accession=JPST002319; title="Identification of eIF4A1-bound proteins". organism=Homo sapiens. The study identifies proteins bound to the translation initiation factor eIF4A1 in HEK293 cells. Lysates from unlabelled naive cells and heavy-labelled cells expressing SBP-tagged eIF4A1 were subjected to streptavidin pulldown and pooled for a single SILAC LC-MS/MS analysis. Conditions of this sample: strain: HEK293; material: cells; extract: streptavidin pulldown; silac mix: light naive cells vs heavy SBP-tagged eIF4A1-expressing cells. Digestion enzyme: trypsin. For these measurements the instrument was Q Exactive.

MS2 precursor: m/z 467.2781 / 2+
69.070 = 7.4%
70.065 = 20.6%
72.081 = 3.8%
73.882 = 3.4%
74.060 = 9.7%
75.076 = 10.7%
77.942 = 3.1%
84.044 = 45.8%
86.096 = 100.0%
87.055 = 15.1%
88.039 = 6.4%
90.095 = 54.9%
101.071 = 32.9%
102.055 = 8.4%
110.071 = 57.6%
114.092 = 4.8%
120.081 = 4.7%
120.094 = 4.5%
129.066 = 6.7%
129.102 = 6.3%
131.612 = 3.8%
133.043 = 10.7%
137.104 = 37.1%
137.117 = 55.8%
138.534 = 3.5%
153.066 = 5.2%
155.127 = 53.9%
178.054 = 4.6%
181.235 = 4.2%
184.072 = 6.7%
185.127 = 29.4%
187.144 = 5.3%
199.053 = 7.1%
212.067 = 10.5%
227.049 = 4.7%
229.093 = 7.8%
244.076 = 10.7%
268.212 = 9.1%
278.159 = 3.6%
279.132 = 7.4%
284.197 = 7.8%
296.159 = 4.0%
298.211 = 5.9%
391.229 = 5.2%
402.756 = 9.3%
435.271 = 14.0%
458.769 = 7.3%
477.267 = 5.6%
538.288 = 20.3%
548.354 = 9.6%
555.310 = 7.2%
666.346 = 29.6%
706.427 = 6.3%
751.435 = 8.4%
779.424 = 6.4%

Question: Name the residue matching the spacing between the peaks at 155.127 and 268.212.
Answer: Observed 113.085, residue mass 113.084, matched to leucine or isoleucine (L/I).

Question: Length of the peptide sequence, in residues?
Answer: 7 residues.

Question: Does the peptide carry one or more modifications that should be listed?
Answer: Yes, report a heavy SILAC label on R2 and a heavy SILAC label on K7.

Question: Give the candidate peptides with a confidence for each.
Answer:
* ER[+10.0083]LEQIK[+8.0142], confident

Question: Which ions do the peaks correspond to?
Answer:
- immonium L/I, 86.10
- y1-18, 137.12
- y1, 155.13
- immonium E-18, 84.04
- immonium Q, 101.07
- b5, 666.35
- b4, 538.29
- y6(2+), 402.76
- y2, 268.21
- a6, 751.44
- a1, 102.06
- b2-17, 279.13
- p-17(2+), 458.77
- b6, 779.42
- b3-18, 391.23
- b2, 296.16